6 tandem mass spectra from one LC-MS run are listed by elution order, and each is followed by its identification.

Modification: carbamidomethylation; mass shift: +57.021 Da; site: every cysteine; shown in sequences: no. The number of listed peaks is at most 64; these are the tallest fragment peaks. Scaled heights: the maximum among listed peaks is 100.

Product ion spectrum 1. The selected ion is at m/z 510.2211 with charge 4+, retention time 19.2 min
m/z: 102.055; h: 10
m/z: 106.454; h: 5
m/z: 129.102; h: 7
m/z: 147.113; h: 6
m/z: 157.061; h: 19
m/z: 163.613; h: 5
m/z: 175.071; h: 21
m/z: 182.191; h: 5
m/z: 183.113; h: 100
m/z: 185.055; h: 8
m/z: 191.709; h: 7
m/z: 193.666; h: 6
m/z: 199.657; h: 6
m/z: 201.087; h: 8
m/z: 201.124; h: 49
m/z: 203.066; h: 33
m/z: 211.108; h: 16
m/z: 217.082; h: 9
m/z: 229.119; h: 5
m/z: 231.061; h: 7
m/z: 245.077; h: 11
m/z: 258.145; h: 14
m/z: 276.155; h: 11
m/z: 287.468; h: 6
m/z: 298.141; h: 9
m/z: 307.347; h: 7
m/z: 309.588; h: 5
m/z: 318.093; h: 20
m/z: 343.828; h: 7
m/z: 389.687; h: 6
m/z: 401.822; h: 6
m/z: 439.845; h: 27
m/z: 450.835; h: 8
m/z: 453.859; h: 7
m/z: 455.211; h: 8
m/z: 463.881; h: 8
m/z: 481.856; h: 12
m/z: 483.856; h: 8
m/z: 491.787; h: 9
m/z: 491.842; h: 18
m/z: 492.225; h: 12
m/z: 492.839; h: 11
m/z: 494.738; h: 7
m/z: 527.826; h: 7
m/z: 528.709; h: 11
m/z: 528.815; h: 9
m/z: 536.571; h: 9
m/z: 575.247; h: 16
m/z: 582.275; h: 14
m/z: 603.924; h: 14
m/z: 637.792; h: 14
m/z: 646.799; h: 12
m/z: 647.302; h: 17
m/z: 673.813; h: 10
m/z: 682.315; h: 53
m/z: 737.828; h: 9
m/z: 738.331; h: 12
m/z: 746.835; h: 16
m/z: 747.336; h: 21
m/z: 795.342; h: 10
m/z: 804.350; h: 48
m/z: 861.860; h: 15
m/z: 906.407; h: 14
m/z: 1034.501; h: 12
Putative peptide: EVSDDEAEEKEDKEEEK
Reliability: secure, 99%
Matched peaks:
ion	m/z
a(1)	102.06
y(1)-18	129.10
y(1)	147.11
internal-SD-28	175.07
internal-SD-18	185.06
internal-EA	201.09
a(2)	201.12
internal-SD	203.07
b(2)-18	211.11
internal-DE-28	217.08
b(2)	229.12
internal-DD	231.06
internal-DE	245.08
y(2)-18	258.15
y(2)	276.16
b(3)-18	298.14
internal-SDD	318.09
y(11)(3+)	455.21
y(13)(3+)	536.57
y(9)(2+)	582.28
y(15)(3+)	603.92
y(10)-18(2+)	637.79
y(10)(2+)	646.80
y(10)(2+) M+1	647.30
y(11)(2+)	682.32
y(12)-18(2+)	737.83
y(12)-17(2+)	738.33
y(12)(2+)	746.84
y(12)(2+) M+1	747.34
y(13)-18(2+)	795.34
y(13)(2+)	804.35
y(14)(2+)	861.86
y(7)	906.41
y(8)	1034.50

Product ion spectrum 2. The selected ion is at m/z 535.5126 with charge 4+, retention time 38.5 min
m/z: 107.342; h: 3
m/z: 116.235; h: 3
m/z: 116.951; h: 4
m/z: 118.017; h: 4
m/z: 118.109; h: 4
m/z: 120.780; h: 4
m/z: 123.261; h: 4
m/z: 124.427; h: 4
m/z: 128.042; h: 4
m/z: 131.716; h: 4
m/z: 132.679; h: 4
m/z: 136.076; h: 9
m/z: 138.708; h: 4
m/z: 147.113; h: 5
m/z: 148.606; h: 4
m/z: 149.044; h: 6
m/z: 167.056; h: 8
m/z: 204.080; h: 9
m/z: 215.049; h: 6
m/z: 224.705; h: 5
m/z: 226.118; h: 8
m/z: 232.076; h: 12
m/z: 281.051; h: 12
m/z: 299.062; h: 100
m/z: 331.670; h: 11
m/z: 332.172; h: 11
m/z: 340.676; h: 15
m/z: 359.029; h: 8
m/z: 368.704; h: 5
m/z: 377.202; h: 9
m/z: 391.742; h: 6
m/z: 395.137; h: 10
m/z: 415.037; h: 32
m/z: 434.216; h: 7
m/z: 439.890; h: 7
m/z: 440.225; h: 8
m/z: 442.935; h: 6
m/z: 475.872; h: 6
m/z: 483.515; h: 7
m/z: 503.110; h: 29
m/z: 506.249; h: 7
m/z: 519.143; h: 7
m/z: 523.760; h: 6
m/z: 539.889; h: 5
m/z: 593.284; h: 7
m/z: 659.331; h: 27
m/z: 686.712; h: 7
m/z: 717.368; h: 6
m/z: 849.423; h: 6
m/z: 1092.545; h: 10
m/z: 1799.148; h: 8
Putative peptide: ACYLSINPQKDETLETEK
Reliability: probable, 90%
Matched peaks:
ion	m/z
Y immonium	136.08
y(1)	147.11
a(2)	204.08
b(2)	232.08
y(3)	377.20
b(3)	395.14
y(11)(3+)	439.89
y(11)(3+) M+1	440.23
y(4)	506.25
y(11)(2+)	659.33
y(7)	849.42
y(9)	1092.55

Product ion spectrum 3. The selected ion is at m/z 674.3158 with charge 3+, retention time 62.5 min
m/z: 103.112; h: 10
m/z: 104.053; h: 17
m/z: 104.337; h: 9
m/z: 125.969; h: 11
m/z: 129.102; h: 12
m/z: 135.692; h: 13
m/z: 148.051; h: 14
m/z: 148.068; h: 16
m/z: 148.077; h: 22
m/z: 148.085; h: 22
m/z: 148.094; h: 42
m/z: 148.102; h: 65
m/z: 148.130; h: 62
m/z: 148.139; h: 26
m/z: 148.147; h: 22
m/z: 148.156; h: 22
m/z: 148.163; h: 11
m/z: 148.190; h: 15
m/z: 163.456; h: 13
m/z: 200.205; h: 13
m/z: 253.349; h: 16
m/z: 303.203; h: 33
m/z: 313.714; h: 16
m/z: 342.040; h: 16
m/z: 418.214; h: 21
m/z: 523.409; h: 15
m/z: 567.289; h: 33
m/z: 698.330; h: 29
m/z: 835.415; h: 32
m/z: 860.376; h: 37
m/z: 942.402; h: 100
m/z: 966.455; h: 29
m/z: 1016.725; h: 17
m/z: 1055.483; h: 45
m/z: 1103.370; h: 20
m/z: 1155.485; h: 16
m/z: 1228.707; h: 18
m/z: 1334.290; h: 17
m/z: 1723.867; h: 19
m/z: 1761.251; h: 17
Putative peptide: (pyro)-QLRADMEDLMSSKDDVGK
Reliability: probable, 90%
Matched peaks:
ion	m/z
M immonium	104.05
y(1)-18	129.10
y(3)	303.20
y(8)(2+)	418.21
b(5)	567.29
b(6)	698.33
y(8)	835.42
b(8)	942.40
y(9)	966.46
b(9)	1055.48

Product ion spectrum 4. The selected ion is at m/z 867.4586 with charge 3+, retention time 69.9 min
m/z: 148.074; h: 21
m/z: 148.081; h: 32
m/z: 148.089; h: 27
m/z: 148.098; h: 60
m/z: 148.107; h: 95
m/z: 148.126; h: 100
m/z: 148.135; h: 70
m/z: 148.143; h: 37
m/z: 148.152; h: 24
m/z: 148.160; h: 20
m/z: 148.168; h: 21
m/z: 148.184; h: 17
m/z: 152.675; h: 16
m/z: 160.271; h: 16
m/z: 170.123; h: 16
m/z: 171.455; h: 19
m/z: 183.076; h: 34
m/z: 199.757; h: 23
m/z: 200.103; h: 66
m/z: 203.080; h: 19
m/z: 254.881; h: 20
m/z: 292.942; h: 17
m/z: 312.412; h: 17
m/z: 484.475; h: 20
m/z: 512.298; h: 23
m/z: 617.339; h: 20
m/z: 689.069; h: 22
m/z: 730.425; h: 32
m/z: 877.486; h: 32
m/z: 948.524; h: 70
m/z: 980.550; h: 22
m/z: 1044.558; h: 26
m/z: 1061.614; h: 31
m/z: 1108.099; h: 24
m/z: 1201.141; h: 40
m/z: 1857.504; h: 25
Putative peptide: AQWEVERAELQAQIAFLQGERK
Reliability: probable, 90%
Matched peaks:
ion	m/z
b(2)-17	183.08
b(2)	200.10
y(5)	617.34
y(6)	730.43
y(7)	877.49
y(8)	948.52
y(9)	1061.61
y(19)(2+)	1108.10
y(20)(2+)	1201.14

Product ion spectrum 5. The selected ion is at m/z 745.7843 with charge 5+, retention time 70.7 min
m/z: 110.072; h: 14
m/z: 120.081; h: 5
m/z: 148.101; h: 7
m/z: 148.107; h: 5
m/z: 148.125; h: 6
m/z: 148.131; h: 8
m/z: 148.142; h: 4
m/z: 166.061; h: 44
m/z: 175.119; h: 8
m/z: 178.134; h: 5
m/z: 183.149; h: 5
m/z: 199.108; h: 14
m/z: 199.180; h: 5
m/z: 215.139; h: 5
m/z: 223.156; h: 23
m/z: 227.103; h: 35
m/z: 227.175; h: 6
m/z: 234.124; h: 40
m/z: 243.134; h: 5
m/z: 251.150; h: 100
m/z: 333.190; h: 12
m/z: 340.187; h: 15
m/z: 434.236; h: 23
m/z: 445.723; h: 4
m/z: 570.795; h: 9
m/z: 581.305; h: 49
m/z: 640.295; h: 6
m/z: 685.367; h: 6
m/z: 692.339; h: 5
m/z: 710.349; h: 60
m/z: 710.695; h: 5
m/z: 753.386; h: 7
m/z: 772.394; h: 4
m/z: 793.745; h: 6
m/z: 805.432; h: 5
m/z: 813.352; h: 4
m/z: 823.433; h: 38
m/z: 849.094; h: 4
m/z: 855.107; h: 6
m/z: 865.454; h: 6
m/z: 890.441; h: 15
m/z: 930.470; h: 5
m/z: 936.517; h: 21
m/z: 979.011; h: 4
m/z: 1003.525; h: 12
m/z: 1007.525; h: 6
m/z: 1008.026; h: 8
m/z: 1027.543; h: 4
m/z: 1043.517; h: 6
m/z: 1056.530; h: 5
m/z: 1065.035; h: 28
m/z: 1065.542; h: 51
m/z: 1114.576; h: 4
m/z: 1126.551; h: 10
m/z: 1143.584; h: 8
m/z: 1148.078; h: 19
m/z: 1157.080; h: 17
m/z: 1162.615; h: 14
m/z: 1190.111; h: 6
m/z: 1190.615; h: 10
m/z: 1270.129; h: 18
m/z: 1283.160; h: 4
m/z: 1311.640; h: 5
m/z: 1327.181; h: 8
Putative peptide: IHPLENGEIHISLINGRPSADDPSPELLEFTSAR
Reliability: probable, 90%
Matched peaks:
ion	m/z
H immonium	110.07
F immonium	120.08
y(1)	175.12
internal-PE-28	199.11
internal-LI-28	199.18
internal-LE-28	215.14
a(2)	223.16
internal-PE	227.10
internal-LI	227.18
internal-LE	243.13
b(2)	251.15
y(3)	333.19
internal-PLE	340.19
y(4)	434.24
b(8)(2+)	445.72
b(10)(2+)	570.80
y(5)	581.31
internal-PLENGE	640.30
y(6)-18	692.34
y(6)	710.35
b(22)(3+)	793.75
y(7)-18	805.43
y(7)	823.43
b(24)(3+)	855.11
b(8)	890.44
b(26)(3+)	930.47
y(8)	936.52
b(9)	1003.53
y(10)	1162.62
b(22)(2+)	1190.11
b(22)(2+) M+1	1190.62

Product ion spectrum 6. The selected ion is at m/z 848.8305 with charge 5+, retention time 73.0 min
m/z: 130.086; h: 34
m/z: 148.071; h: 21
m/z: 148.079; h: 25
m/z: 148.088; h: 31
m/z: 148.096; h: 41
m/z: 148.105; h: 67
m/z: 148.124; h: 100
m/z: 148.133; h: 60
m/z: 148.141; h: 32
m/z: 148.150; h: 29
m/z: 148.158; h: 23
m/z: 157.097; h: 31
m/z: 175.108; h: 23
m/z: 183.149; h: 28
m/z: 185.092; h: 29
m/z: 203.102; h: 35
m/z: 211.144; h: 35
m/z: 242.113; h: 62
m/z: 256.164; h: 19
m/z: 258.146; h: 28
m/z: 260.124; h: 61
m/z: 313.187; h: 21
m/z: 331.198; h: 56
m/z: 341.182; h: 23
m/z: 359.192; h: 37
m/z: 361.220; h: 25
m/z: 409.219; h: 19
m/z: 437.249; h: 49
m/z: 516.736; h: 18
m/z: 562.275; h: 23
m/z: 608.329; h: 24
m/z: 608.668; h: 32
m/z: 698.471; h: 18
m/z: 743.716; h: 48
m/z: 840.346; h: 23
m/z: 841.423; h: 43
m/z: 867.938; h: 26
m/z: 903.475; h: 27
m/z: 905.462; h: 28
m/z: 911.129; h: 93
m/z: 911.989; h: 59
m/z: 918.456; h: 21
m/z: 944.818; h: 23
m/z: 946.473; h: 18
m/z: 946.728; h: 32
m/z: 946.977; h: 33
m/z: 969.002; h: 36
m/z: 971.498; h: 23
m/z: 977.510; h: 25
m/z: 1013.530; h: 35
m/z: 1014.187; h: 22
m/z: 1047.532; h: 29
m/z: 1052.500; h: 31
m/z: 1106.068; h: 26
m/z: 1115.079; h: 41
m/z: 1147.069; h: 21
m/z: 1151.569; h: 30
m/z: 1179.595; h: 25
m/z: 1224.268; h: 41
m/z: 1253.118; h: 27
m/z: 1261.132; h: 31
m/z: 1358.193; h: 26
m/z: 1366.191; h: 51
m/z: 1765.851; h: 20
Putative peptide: TTGVVLDSGDGVTHAVPIYEGFAMPHSIMRIDIAGRDVSR
Reliability: probable, 90%
Matched peaks:
ion	m/z
internal-GV	157.10
a(2)	175.11
internal-PI-28	183.15
b(2)-18	185.09
b(2)	203.10
internal-PI	211.14
b(3)-18	242.11
internal-GVV	256.16
internal-TGV	258.15
b(3)	260.12
a(4)	331.20
b(4)-18	341.18
b(4)	359.19
y(3)	361.22
internal-VTHA	409.22
y(8)(2+)	437.25
y(16)(3+)	608.33
y(16)(3+) M+1	608.67
y(20)(3+)	743.72
y(16)-17(2+)	903.48
y(24)(3+)	911.13
y(16)(2+)	911.99
y(17)-17(2+)	969.00
y(9)-17	971.50
y(17)(2+)	977.51
y(27)(3+)	1013.53
y(20)-18(2+)	1106.07
y(20)(2+)	1115.08
y(21)(2+)	1179.60
y(22)(2+)	1261.13
y(24)(2+)	1366.19

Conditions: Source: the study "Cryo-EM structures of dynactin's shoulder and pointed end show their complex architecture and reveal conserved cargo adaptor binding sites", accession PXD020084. The biological source of the sample is Homo sapiens. Sample details: run type: fraction series; material: purified dynactin complex from brain; treatment: BS3 crosslinking; dose: 1.5 mM BS3; time: 2 hours crosslinking at 4 °C; extract: strong cation exchange crosslink enrichment; fraction: SCX fractions 20-21. Protease: trypsin. The instrument was Orbitrap Fusion Lumos.